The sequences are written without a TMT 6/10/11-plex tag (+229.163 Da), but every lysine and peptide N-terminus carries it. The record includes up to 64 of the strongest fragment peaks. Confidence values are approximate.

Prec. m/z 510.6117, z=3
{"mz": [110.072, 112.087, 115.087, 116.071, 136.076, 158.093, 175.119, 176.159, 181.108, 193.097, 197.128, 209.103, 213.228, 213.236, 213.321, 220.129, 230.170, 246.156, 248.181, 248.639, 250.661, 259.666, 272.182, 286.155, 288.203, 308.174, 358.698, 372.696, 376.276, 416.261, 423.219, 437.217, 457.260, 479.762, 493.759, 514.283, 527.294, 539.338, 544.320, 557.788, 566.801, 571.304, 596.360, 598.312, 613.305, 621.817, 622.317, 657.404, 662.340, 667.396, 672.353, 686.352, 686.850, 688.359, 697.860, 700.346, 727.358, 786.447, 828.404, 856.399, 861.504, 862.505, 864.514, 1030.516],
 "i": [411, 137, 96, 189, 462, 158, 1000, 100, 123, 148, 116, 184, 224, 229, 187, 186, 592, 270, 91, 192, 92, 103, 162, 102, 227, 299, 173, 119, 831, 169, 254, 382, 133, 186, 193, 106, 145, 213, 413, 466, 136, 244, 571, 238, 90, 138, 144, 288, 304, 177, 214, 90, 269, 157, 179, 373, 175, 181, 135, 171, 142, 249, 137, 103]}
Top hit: NRDEEIQQLR
Match confidence: very high
Calculated monoisotopic mass: 1528.8161 Da
Intensity explained: 40%
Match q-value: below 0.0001
Organism: Equus caballus
Observed mass: 1528.813 Da
Matched peaks: 112.087 -> R-17 immonium; 158.093 -> y1-17; 175.119 -> y1; 230.170 -> tag ion; 250.661 -> b2^2; 288.203 -> y2; 308.174 -> b3^2; 372.696 -> b4^2; 416.261 -> y3; 437.217 -> b5^2; 493.759 -> b6^2; 527.294 -> y4-17; 544.320 -> y4; 557.788 -> b7^2; 598.312 -> b3-17; 613.305 -> b8-17^2; 621.817 -> b8^2; 622.317 -> b8^2+i; 657.404 -> y5; 727.358 -> b4-17; 786.447 -> y6; 856.399 -> b5-17; 1030.516 -> y8

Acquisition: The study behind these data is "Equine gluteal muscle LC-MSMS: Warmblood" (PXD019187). Material from Equus caballus was analysed. The sample: strain: Warmblood; material: gluteus medius muscle; mixed groups: myofibrillar myopathy and control horses in one TMT10 set; extract: RIPA buffer protein extract, tryptic peptides. The digestion used trypsin. Which instrument? Q Exactive HF.